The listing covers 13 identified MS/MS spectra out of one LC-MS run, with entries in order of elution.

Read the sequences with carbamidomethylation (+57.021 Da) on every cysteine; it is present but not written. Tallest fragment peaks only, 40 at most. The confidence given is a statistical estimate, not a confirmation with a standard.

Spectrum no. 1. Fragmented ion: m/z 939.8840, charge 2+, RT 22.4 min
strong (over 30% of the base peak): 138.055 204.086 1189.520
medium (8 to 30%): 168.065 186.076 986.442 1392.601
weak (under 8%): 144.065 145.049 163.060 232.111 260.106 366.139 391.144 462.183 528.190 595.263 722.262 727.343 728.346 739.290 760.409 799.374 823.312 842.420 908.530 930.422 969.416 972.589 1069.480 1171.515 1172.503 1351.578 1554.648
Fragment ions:
727.343: y6
260.106: b2 +CV
391.144: b3 +M
462.183: b4 +A
739.290: b6 +NY
722.262: b6-NH3
823.312: b7-NH3
232.111: a2
138.055: oxonium HexNAc fragment
144.065: oxonium HexNAc fragment
168.065: oxonium HexNAc-2H2O
186.076: oxonium HexNAc-H2O
204.086: oxonium HexNAc
366.139: oxonium HexHexNAc
528.190: oxonium Hex2HexNAc
595.263: Y1++
986.442: Y0
1189.520: Y1
1392.601: Y2
1554.648: Y3
Possible sequences:
#1 CVMAN(HexNAc2Hex3)YTK (0.90)
Calculated mass: 1877.7533 Da
Intensity explained: 89%

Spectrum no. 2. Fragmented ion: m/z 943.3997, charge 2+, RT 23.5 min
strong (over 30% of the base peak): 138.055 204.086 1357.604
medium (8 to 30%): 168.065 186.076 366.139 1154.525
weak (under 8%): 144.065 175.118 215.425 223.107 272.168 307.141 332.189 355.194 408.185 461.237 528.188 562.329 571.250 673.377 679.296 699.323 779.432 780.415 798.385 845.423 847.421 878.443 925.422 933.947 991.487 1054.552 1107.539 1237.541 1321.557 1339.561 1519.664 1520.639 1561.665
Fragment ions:
175.118: y1 +R
272.168: y2 +P
847.421: y7
223.107: a2
138.055: oxonium HexNAc fragment
144.065: oxonium HexNAc fragment
168.065: oxonium HexNAc-2H2O
186.076: oxonium HexNAc-H2O
204.086: oxonium HexNAc
366.139: oxonium HexHexNAc
528.188: oxonium Hex2HexNAc
679.296: Y1++
1154.525: Y0
1357.604: Y1
Possible sequences:
#1 SYGVN(HexNAc2Hex2)CTTPR at M+1 (0.90)
Calculated mass: 1883.7830 Da
Intensity explained: 79%

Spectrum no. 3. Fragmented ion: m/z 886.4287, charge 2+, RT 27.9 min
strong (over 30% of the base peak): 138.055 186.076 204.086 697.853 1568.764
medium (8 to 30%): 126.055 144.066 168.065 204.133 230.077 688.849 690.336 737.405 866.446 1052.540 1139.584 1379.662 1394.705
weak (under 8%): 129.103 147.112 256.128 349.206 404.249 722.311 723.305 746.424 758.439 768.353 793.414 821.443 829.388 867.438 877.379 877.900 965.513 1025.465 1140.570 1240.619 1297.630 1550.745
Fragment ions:
147.112: y1 +K
349.206: y3 +TT
737.405: y7
866.446: y8 +E
965.513: y9 +V
1052.540: y10 +S
1139.584: y11 +S
1240.619: y12 +T
1297.630: y13 +G
1394.705: y14 +P
697.853: y14++
129.103: y1-H2O
688.849: y14-H2O++
138.055: oxonium HexNAc fragment
144.066: oxonium HexNAc fragment
168.065: oxonium HexNAc-2H2O
186.076: oxonium HexNAc-H2O
204.086: oxonium HexNAc
1568.764: Y0
256.128: internal PGT
Possible sequences:
#1 SSPGTSSVESTSITTK and O-linked sugar of composition HexNAc1 (+203.079 Da), position not fixed by the fragments (0.90)

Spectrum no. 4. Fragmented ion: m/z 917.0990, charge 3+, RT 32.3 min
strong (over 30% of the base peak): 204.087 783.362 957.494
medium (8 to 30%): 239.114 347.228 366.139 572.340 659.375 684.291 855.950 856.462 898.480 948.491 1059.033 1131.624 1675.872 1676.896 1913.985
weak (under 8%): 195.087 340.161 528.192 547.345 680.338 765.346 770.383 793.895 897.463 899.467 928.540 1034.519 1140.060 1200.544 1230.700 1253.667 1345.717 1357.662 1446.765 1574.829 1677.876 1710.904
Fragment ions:
347.228: y3 +TVK
547.345: y5 +TV
928.540: y9
239.114: b2 +TH
340.161: b3 +T
684.291: b6 +QTD
783.362: b7 +V
765.346: b7-H2O
204.087: oxonium HexNAc
366.139: oxonium HexHexNAc
528.192: oxonium Hex2HexNAc
855.950: Y0++
957.494: Y1++
1059.033: Y2++
1140.060: Y3++
1710.904: Y0
1913.985: Y1
Possible sequences:
#1 THTQTDVPANVTVTVK, glycosylated (about 1038 Da of glycan, composition uncertain) (0.90)

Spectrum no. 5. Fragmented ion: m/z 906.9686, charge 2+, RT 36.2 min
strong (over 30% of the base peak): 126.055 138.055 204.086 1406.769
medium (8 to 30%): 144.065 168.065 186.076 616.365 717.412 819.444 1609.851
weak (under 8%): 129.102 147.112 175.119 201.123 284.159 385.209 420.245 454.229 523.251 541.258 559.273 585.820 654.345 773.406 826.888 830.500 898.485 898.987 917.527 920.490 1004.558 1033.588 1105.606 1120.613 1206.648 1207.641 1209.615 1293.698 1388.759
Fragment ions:
147.112: y1 +K
420.245: y4 +TTA
616.365: y6 +PV
717.412: y7 +T
830.500: y8 +I
917.527: y9 +S
1004.558: y10 +S
1105.606: y11 +T
1206.648: y12 +T
201.123: b2 +IS
129.102: y1-H2O
284.159: b3-H2O
385.209: b4-H2O
559.273: b6-H2O
773.406: b8-H2O
138.055: oxonium HexNAc fragment
144.065: oxonium HexNAc fragment
168.065: oxonium HexNAc-2H2O
186.076: oxonium HexNAc-H2O
204.086: oxonium HexNAc
1406.769: Y0
1609.851: Y1
1207.641: y12 isotope
Possible sequences:
#1 ISTTSSITPVTTAK, carrying O-linked sugar of composition HexNAc2 (+406.159 Da) at an undetermined site (0.90)

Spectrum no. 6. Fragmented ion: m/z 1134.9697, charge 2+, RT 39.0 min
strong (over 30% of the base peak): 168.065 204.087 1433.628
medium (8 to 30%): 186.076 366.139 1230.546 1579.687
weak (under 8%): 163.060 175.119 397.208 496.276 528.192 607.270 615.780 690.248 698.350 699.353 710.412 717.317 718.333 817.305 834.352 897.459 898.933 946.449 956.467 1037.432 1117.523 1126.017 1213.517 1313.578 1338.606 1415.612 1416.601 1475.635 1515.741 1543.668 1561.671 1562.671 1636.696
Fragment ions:
397.208: y3 +SYK
496.276: y4 +V
710.412: y6 +TL
834.352: b7
168.065: oxonium HexNAc-2H2O
186.076: oxonium HexNAc-H2O
204.087: oxonium HexNAc
366.139: oxonium HexHexNAc
528.192: oxonium Hex2HexNAc
615.780: Y0++
717.317: Y1++
1230.546: Y0
1433.628: Y1
1579.687: Y1+Fuc
1636.696: Y2
Possible sequences:
#1 CMN(HexNAc2Hex3Fuc1)DTLVSYK (0.90)
Calculated mass: 2267.9172 Da
Intensity explained: 79%

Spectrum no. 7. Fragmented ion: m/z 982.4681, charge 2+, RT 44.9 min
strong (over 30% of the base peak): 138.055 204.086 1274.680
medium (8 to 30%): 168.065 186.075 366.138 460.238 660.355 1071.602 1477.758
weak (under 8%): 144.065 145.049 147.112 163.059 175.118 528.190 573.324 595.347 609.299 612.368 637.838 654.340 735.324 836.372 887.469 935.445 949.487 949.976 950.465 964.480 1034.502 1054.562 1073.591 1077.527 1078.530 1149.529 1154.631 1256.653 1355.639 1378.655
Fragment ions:
147.112: y1 +K
460.238: y4 +PSE
573.324: y5 +L
660.355: y6 +S
887.469: y8 +NI
612.368: b6
595.347: b6-NH3
138.055: oxonium HexNAc fragment
144.065: oxonium HexNAc fragment
168.065: oxonium HexNAc-2H2O
186.075: oxonium HexNAc-H2O
204.086: oxonium HexNAc
366.138: oxonium HexHexNAc
528.190: oxonium Hex2HexNAc
637.838: Y1++
1071.602: Y0
1274.680: Y1
1477.758: Y2
Possible sequences:
#1 LAN(HexNAc2Hex3)ISLPSEK (0.90)
Calculated mass: 1962.9144 Da
Intensity explained: 83%

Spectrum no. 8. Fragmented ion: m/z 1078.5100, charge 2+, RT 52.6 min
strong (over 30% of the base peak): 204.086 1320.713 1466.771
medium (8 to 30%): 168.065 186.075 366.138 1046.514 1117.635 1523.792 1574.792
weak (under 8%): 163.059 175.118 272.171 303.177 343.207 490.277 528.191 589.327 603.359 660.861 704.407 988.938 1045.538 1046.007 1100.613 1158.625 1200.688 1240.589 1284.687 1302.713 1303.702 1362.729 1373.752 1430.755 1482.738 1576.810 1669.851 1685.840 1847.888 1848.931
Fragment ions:
175.118: y1 +R
272.171: y2 +P
343.207: y3 +A
490.277: y4 +F
603.359: y5 +L
704.407: y6 +T
168.065: oxonium HexNAc-2H2O
186.075: oxonium HexNAc-H2O
204.086: oxonium HexNAc
366.138: oxonium HexHexNAc
528.191: oxonium Hex2HexNAc
660.861: Y1++
1117.635: Y0
1320.713: Y1
1466.771: Y1+Fuc
1523.792: Y2
1669.851: Y2+Fuc
1685.840: Y3
1847.888: Y4
Possible sequences:
#1 LSN(HexNAc2Hex3Fuc1)VTLFAPR (0.90)
Calculated mass: 2155.0043 Da
Intensity explained: 80%

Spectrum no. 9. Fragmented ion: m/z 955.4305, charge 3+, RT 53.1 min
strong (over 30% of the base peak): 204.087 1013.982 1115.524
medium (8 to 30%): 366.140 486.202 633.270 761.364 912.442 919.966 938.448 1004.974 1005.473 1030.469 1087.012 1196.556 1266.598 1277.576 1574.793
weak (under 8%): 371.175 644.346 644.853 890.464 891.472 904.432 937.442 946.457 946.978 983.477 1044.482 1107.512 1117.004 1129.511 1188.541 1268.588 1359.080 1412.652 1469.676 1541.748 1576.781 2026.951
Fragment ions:
371.175: b3 +CPL
486.202: b4 +D
633.270: b5 +F
761.364: b6 +K
1044.482: b9 +PAD
1115.524: b10 +A
204.087: oxonium HexNAc
366.140: oxonium HexHexNAc
1013.982: Y1++
1087.012: Y1+Fuc++
1188.541: Y2+Fuc++
1196.556: Y3++
1277.576: Y4++
2026.951: Y1
Possible sequences:
#1 CPLDFKPADANFTATR plus an N-glycan near 1038 Da; its composition is open, taking the precursor as the M+2 isotope peak (0.90)

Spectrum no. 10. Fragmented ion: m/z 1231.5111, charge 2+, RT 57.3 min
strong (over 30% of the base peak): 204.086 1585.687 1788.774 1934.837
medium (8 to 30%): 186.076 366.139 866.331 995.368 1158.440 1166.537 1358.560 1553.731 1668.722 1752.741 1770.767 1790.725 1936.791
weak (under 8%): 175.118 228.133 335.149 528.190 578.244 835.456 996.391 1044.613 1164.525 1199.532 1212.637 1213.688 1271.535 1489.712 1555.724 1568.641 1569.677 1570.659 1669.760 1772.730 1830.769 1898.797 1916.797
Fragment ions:
175.118: y1 +R
335.149: y2 +C
578.244: y4 +GW
866.331: y6 +CQ
995.368: y7 +E
1158.440: y8 +Y
1271.535: y9 +L
1358.560: y10 +S
228.133: b2 +NL
186.076: oxonium HexNAc-H2O
204.086: oxonium HexNAc
366.139: oxonium HexHexNAc
528.190: oxonium Hex2HexNAc
1585.687: Y0
1788.774: Y1
1934.837: Y1+Fuc
Possible sequences:
#1 N(HexNAc2Hex2Fuc1)LSLYECQGWCR (0.90)
Calculated mass: 2461.0036 Da
Intensity explained: 69%

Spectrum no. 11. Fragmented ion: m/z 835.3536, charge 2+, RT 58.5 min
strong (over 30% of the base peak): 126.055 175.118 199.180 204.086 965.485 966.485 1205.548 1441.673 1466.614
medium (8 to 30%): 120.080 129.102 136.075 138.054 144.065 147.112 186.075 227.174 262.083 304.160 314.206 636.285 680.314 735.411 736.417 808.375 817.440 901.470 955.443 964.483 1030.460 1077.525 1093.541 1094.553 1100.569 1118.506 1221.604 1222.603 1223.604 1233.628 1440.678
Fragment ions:
175.118: y1 +R
680.314: y5
808.375: y6 +Q
955.443: y7 +F
1118.506: y8 +Y
1205.548: y9 +S
262.083: b2 +TC
138.054: oxonium HexNAc fragment
144.065: oxonium HexNAc fragment
186.075: oxonium HexNAc-H2O
204.086: oxonium HexNAc
1466.614: Y0
120.080: Imm-F
136.075: Imm-Y
Possible sequences:
#1 TCSYFQFTCPR and O-linked sugar of composition HexNAc1 (+203.079 Da), position not fixed by the fragments (0.90)

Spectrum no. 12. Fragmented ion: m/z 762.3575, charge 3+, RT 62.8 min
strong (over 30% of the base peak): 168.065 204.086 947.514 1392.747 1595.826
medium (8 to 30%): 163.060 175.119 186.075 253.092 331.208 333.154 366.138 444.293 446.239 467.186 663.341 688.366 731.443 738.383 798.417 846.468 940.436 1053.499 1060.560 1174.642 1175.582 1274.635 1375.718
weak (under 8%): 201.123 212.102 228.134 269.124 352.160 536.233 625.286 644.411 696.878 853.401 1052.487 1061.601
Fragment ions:
175.119: y1 +R
331.208: y3 +GV
444.293: y4 +I
644.411: y6 +SI
731.443: y7 +S
846.468: y8 +D
947.514: y9 +T
1174.642: y11 +NI
333.154: b3 +FAN
446.239: b4 +I
168.065: oxonium HexNAc-2H2O
186.075: oxonium HexNAc-H2O
204.086: oxonium HexNAc
366.138: oxonium HexHexNAc
696.878: Y0++
798.417: Y1++
1392.747: Y0
1595.826: Y1
201.123: internal SI
228.134: internal NI
Possible sequences:
#1 FAN(HexNAc2Hex3)ITDSSIIGVR (0.90)
Calculated mass: 2284.0581 Da
Intensity explained: 68%

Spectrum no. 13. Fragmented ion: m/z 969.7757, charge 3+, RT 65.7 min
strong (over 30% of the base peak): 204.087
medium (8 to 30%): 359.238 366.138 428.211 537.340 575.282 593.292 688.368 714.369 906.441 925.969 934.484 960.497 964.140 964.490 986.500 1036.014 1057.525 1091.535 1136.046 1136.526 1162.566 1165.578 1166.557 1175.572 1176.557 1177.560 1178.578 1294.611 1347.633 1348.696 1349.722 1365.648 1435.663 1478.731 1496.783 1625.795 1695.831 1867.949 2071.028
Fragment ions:
359.238: y3 +LAR
1091.535: y10
1162.566: y11 +A
593.292: b6
906.441: b9 +LAE
428.211: b5-H2O
575.282: b6-H2O
688.368: b7-H2O
204.087: oxonium HexNAc
366.138: oxonium HexHexNAc
934.484: Y0++
1036.014: Y1++
1867.949: Y0
2071.028: Y1
Possible sequences:
#1 SSGTIFLAETNSSDVLAR plus an N-glycan near 1038 Da; its composition is open, taking the precursor as the M+1 isotope peak (0.90)

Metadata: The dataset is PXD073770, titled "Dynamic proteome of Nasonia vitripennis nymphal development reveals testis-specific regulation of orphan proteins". Sample organism: Nasonia vitripennis. Digestion of the proteins employed trypsin. Instrument | Q Exactive HF.